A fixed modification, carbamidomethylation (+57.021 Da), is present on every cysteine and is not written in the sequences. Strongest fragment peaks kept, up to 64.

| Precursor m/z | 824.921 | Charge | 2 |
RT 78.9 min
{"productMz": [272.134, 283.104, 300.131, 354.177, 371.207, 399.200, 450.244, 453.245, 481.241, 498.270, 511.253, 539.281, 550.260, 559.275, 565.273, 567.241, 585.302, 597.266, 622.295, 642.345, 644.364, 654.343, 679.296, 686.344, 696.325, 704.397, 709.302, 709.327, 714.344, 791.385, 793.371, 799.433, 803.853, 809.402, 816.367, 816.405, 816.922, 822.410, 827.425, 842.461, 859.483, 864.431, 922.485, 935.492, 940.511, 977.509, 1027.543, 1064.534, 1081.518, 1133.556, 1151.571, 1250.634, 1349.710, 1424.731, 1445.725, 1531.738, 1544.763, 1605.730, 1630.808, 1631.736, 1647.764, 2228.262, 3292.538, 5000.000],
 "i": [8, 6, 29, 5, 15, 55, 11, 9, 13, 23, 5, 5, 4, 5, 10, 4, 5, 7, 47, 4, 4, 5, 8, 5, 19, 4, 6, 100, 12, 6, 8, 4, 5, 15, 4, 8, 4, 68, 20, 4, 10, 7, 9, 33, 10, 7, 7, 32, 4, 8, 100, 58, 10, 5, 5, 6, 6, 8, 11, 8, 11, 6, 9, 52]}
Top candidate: NANVVSELLSGDFQR, probability 0.99
Formula: C70H113N21O25 | Calculated monoisotopic mass: 1647.8216 Da | Matched intensity: 72% | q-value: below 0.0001 | Observed mass: 1647.827 Da | Order not shown by the fragments: N1-N3, F13-R15
Peaks accounted for:
m/z 272.134: a3
m/z 283.104: b3-NH3
m/z 300.131: b3
m/z 371.207: a4
m/z 399.200: b4
m/z 450.244: y3
m/z 481.241: b5-NH3
m/z 498.270: b5
m/z 565.273: y4
m/z 585.302: b6
m/z 622.295: y5
m/z 686.344: a7
m/z 696.325: b7-H2O
m/z 709.327: y6
m/z 714.344: b7
m/z 799.433: a8
m/z 816.405: parent-NH3²⁺
m/z 822.410: y7
m/z 827.425: b8
m/z 935.492: y8
m/z 940.511: b9
m/z 1027.543: b10
m/z 1064.534: y9
m/z 1133.556: y10-H2O
m/z 1151.571: y10
m/z 1250.634: y11
m/z 1349.710: y12
m/z 1445.725: y13-H2O

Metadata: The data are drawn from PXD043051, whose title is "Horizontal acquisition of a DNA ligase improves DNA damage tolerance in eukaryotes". Sample organism: Adineta vaga. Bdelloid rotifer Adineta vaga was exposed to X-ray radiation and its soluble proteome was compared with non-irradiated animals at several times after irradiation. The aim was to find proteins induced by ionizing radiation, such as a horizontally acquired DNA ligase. The sample: material: whole animal soluble protein extract. The peptides come from proteins digested with trypsin. MS used: timsTOF Pro.